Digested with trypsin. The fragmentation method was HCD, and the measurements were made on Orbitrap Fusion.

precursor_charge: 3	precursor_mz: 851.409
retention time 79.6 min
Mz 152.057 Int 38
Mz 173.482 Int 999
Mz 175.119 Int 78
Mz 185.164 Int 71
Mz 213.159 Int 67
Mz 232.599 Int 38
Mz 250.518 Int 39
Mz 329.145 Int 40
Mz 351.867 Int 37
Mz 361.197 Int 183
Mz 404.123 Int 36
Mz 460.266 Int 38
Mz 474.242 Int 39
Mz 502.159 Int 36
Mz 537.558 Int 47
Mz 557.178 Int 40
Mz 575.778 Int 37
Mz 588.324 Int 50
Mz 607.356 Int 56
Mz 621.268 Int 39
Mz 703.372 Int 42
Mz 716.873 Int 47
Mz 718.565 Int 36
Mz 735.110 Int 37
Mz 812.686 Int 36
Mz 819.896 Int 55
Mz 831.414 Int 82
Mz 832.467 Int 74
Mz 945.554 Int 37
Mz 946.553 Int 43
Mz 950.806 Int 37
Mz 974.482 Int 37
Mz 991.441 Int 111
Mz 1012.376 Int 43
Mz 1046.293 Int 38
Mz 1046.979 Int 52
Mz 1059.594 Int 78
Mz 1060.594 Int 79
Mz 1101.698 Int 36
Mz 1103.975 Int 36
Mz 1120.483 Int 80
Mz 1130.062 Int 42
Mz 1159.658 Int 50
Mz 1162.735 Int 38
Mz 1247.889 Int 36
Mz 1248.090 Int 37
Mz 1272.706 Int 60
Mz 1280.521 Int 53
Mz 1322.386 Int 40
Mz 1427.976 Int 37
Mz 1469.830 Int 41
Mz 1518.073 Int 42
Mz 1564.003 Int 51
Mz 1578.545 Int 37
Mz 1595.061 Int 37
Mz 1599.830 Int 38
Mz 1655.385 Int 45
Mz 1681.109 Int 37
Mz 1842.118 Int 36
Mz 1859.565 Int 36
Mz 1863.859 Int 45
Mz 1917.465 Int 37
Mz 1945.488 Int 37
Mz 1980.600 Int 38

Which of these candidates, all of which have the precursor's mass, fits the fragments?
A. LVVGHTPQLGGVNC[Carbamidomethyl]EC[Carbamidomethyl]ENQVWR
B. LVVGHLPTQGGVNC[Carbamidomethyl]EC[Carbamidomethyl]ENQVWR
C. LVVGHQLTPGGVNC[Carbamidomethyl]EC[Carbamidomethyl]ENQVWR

A. b and y ions matched in the spectrum: 16 for A, 14 for B and 14 for C.

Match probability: 0.99
Peak labels: y1 175.119; a2 185.164; b2 213.159; y2 361.197; int. NC[Carbamidomethyl]E 404.123; y3 460.266; y4 588.324; b6 607.356; b14++ 716.873; y6 831.414; b8 832.467; b9 945.554; b9 isotope 946.553; y7 991.441; b19++ 1046.979; b11 1059.594; b11 isotope 1060.594; y8 1120.483; b13 1272.706; y9 1280.521